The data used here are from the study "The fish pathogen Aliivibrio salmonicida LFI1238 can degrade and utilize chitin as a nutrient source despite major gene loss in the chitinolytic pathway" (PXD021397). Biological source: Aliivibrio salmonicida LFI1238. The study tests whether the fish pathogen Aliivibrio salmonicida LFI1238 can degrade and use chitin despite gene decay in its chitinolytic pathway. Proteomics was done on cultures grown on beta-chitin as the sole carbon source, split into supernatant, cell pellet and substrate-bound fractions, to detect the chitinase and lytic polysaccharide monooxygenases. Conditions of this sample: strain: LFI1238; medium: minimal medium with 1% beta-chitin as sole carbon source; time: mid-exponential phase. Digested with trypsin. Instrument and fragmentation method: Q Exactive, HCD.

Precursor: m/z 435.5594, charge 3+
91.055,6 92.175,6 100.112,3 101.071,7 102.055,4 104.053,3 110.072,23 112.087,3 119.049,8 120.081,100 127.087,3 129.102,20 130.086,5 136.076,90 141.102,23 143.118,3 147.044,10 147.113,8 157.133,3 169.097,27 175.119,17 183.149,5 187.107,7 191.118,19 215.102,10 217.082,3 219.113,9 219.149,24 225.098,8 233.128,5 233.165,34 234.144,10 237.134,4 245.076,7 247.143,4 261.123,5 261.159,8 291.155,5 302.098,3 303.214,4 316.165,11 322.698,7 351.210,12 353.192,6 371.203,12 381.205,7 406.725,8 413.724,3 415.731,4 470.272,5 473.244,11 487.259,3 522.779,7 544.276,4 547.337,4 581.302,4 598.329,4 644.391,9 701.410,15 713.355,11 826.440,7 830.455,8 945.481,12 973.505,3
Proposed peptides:
- YPAFLDQVHSK, probability 0.99
Precursor mass error: +0.2 ppm
Explained intensity: 63%
Stretches of unproven order: none
Assigned peaks:
101.071,Q immonium
110.072,H immonium
120.081,F immonium
129.102,y1-H2O
130.086,y1-NH3
136.076,Y immonium
141.102,int PA-CO
147.113,y1
169.097,int PA
191.118,int AF-CO
219.113,int AF
225.098,int HS
233.128,a2
234.144,y2
237.134,int VH
261.123,b2
291.155,y5-NH3++
316.165,int PAF
353.192,y3-H2O
371.203,y3
381.205,y10+++
413.724,y7++
470.272,y4
487.259,y8++
522.779,y9++
544.276,int PAFLD
581.302,y5-NH3
598.329,y5
713.355,y6
826.440,y7
973.505,y8
Probably mixed in: IFVDEGPIMKR (3+, m/z 435.57): y1 175.119, b2 261.159, y2 303.214, y4 547.337, y5 644.391, y6 701.410, y7 830.455, y8 945.481